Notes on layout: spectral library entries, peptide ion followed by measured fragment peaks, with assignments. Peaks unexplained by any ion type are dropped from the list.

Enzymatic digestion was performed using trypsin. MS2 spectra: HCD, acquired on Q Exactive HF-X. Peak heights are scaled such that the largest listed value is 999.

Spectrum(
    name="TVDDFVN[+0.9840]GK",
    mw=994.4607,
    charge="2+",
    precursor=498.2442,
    mz=[120.083, 129.104, 147.115, 173.131, 201.126, 204.137, 215.105, 231.064, 301.154, 316.154, 319.165, 378.134, 400.223, 418.234, 477.205, 565.307, 680.334, 777.354, 795.363, 894.436],
    i=[70, 52, 18, 999, 164, 96, 11, 14, 31, 15, 290, 103, 16, 60, 26, 58, 54, 40, 337, 20],
    assignment=["F immonium", "y1-18", "y1", "a2", "b2", "y2", "internal VD", "internal DD", "y3-18", "b3", "y3", "internal DDF", "y4-18", "y4", "internal VDDF", "y5", "y6", "y7-18", "y7", "y8"]
)
Assignment confidence: 95%